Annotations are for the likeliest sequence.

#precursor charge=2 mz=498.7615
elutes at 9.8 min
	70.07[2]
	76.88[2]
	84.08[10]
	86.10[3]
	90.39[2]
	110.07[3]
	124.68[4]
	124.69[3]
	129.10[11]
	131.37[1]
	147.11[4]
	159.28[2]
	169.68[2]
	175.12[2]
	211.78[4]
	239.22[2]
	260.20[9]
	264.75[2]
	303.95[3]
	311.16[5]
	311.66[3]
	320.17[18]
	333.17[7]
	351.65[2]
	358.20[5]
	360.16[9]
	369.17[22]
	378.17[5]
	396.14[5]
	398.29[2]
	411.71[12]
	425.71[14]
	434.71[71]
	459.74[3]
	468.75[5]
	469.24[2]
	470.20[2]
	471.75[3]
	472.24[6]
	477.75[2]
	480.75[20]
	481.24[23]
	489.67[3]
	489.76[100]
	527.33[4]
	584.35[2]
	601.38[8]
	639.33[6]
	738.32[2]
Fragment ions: -
Proposed peptide: no confident match

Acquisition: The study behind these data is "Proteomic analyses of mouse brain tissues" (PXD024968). The material is from Mus musculus. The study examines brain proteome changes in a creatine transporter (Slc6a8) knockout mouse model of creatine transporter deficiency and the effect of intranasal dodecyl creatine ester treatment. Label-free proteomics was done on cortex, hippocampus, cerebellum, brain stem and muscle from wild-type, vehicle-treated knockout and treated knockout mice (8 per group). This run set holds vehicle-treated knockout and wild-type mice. The protein sample was treated with trypsin for digestion. Mass spectrometer Q Exactive HF, fragmentation HCD.